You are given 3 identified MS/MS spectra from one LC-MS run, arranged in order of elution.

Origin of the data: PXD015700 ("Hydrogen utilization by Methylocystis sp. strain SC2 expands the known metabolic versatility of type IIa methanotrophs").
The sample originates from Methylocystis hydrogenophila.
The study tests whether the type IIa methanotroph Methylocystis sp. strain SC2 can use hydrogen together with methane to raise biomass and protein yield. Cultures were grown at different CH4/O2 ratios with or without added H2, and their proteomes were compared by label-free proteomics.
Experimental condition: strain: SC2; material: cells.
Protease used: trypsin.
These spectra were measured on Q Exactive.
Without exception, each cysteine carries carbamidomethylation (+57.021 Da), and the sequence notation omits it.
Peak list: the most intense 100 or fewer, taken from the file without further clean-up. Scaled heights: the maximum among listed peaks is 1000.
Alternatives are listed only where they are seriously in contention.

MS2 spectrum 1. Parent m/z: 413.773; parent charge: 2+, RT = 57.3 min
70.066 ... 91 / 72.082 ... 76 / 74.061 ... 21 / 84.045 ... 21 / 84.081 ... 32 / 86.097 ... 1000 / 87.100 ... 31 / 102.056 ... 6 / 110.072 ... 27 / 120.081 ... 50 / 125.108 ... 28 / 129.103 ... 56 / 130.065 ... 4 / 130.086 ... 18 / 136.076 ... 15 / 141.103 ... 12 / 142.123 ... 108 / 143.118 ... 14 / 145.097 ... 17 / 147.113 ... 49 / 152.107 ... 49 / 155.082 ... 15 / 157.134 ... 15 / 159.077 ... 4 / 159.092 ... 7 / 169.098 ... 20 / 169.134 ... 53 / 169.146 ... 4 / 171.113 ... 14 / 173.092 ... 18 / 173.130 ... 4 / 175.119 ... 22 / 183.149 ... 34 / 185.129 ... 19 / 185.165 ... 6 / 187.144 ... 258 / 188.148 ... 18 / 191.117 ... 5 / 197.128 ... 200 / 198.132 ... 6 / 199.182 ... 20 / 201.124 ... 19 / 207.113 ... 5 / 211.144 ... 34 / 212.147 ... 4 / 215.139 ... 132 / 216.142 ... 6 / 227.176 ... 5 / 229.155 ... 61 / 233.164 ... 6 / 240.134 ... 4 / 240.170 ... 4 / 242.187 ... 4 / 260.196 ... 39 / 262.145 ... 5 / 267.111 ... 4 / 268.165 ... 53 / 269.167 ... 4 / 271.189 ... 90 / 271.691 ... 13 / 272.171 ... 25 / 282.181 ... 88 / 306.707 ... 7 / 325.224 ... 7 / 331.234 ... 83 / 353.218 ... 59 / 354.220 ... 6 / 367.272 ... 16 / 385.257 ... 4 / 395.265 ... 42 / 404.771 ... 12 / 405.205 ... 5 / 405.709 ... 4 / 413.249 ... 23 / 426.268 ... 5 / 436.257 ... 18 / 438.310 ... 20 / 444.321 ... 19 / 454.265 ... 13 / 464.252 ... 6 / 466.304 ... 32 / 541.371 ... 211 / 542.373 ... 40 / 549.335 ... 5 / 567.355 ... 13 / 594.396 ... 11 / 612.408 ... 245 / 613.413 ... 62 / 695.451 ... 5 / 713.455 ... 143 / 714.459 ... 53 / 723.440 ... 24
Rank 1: LTAPIALK
How sure: 0.99
Close rivals: none
Labelled peaks:
- 70.066: Imm-P
- 74.061: Imm-T
- 84.081: Imm-K-17
- 86.097: Imm-L/I
- 87.100: Imm-L/I iso1
- 129.103: y1-18
- 130.086: y1-17
- 141.103: int AP-28
- 145.097: int TA-28
- 147.113: y1
- 155.082: int TA-18
- 157.134: int IA-28
- 169.098: int AP
- 173.092: int TA
- 183.149: int PI-28
- 185.129: int IA
- 187.144: a2
- 188.148: a2 iso1
- 197.128: b2-18
- 198.132: b2-18 iso1
- 211.144: int PI
- 212.147: int PI iso1
- 215.139: b2
- 216.142: b2 iso1
- 242.187: y2-18
- 260.196: y2
- 268.165: b3-18
- 269.167: b3-18 iso1
- 271.189: y5^2
- 271.691: y5^2 iso1
- 282.181: int API
- 306.707: y6^2
- 331.234: y3
- 353.218: int APIA
- 354.220: int APIA iso1
- 395.265: int PIAL
- 404.771: parent-18^2
- 444.321: y4
- 541.371: y5
- 542.373: y5 iso1
- 549.335: b6-18
- 567.355: b6
- 612.408: y6
- 613.413: y6 iso1
- 695.451: y7-18
- 713.455: y7
- 714.459: y7 iso1

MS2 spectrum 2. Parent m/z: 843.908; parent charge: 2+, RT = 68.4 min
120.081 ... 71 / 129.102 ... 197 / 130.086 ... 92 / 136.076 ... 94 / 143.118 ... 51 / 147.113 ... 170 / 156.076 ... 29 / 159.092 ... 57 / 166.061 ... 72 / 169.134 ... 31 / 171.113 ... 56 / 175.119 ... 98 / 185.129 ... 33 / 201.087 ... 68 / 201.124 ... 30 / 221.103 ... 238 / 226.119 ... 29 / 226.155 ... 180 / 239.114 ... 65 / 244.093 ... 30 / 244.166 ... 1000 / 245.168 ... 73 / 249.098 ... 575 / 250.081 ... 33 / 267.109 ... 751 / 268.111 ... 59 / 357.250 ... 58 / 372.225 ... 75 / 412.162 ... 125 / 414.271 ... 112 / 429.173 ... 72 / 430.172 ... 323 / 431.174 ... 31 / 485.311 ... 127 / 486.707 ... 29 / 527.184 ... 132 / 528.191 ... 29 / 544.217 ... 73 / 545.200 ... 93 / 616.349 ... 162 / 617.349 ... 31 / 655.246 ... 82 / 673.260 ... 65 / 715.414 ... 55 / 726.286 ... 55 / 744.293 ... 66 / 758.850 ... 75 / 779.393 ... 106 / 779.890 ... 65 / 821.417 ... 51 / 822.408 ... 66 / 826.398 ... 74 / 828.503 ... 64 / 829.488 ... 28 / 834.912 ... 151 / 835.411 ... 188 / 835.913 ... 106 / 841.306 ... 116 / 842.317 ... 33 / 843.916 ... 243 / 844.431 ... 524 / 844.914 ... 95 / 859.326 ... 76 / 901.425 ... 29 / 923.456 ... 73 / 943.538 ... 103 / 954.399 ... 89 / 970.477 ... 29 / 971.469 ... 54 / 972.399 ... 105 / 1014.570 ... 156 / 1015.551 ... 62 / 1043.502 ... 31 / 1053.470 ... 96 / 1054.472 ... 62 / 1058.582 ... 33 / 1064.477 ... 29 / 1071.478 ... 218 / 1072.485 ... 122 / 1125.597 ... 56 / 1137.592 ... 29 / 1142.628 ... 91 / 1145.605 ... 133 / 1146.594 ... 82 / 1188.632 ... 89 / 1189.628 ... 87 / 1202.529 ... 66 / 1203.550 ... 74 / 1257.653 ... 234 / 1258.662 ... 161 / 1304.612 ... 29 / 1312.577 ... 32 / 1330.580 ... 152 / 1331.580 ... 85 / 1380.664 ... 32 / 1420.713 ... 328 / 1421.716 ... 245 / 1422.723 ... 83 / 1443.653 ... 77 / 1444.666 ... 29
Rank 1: EHYDQADLVMAGLPK
How sure: 0.99
Close rivals: none
Labelled peaks:
- 129.102: y1-18
- 130.086: y1-17
- 136.076: Imm-Y
- 143.118: int GL-28
- 147.113: y1
- 171.113: int GL
- 226.155: y2-18
- 239.114: a2
- 244.093: int DQ
- 244.166: y2
- 245.168: y2 iso1
- 249.098: b2-18
- 267.109: b2
- 268.111: b2 iso1
- 357.250: y3
- 412.162: b3-18
- 414.271: y4
- 430.172: b3
- 431.174: b3 iso1
- 485.311: y5
- 486.707: b8^2
- 527.184: b4-18
- 528.191: b4-18 iso1
- 544.217: int HYDQ
- 545.200: b4
- 616.349: y6
- 617.349: y6 iso1
- 655.246: b5-18
- 673.260: b5
- 715.414: y7
- 726.286: b6-18
- 744.293: b6
- 779.393: y14^2
- 779.890: y14^2 iso1
- 828.503: y8
- 834.912: parent-18^2
- 835.411: parent-18^2 iso1
- 835.913: parent-18^2 iso2
- 841.306: b7-18
- 842.317: b7-18 iso1
- 843.916: parent^2
- 859.326: b7
- 943.538: y9
- 954.399: b8-18
- 972.399: b8
- 1014.570: y10
- 1053.470: b9-18
- 1054.472: b9-18 iso1
- 1071.478: b9
- 1072.485: b9 iso1
- 1125.597: y11-17
- 1142.628: y11
- 1202.529: b10
- 1257.653: y12
- 1258.662: y12 iso1
- 1312.577: b12-18
- 1330.580: b12
- 1331.580: b12 iso1
- 1420.713: y13
- 1421.716: y13 iso1
- 1422.723: y13 iso2
- 1443.653: b13
- 1444.666: b13 iso1

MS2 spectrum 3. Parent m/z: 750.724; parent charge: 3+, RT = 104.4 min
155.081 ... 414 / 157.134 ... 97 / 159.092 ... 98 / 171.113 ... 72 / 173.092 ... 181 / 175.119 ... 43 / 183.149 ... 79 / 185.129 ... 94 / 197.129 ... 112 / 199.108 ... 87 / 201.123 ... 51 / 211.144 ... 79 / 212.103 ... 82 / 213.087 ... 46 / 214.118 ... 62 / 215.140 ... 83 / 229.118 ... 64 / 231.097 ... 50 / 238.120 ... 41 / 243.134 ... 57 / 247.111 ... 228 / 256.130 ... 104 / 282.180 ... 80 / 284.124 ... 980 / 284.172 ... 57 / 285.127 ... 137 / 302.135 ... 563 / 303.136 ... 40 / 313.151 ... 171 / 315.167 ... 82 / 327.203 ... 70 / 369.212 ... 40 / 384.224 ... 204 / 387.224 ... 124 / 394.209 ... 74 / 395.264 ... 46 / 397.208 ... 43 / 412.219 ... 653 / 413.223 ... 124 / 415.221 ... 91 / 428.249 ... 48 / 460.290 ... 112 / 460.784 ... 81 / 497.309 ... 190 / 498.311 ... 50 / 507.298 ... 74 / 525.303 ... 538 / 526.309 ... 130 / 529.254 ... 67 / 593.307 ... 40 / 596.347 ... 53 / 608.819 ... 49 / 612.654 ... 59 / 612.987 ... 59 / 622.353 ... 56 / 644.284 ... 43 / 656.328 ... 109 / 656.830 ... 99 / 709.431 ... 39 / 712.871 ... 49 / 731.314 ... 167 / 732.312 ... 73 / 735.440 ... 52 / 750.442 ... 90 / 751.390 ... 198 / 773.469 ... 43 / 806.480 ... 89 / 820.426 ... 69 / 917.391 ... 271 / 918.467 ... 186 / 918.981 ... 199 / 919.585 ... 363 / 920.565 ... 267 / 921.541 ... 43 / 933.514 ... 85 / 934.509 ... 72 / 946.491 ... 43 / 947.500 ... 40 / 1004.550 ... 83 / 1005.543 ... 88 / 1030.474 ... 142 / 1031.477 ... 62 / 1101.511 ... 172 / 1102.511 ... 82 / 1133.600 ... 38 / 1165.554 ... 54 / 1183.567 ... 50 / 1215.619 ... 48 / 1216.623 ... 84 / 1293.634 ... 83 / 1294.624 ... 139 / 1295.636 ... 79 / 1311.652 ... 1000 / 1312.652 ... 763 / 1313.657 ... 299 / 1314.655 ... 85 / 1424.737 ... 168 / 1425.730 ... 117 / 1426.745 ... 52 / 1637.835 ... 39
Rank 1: ATEIPTGGVIPIAIWSDMNHK
How sure: 0.99
Close rivals: none
Labelled peaks:
- 155.081: b2-18
- 157.134: int IA-28
- 159.092: Imm-W
- 171.113: int PT-28
- 173.092: b2
- 183.149: int IP-28
- 185.129: int IA
- 199.108: int PT
- 211.144: int IP
- 213.087: int TE-18
- 214.118: int GGV
- 215.140: int EI-28
- 231.097: int TE
- 238.120: int PTG-18
- 243.134: int EI
- 256.130: int PTG
- 282.180: int PIA
- 284.124: b3-18
- 284.172: y2
- 285.127: b3-18 iso1
- 302.135: b3
- 303.136: b3 iso1
- 313.151: int PTGG
- 315.167: int TGGV
- 327.203: int GGVI
- 369.212: int IPTG
- 387.224: a4
- 395.264: int IPIA
- 397.208: b4-18
- 412.219: int PTGGV
- 413.223: int PTGGV iso1
- 415.221: b4
- 525.303: int PTGGVI
- 526.309: int PTGGVI iso1
- 529.254: y4
- 644.284: y5
- 656.328: y11^2
- 656.830: y11^2 iso1
- 712.871: y12^2
- 731.314: y6
- 732.312: y6 iso1
- 917.391: y7
- 918.467: y17^2
- 1030.474: y8
- 1031.477: y8 iso1
- 1101.511: y9
- 1102.511: y9 iso1
- 1293.634: y11-18
- 1294.624: y11-17
- 1295.636: y11-17 iso1
- 1311.652: y11
- 1312.652: y11 iso1
- 1313.657: y11 iso2
- 1314.655: y11 iso3
- 1424.737: y12
- 1425.730: y12 iso1
- 1426.745: y12 iso2
- 1637.835: y15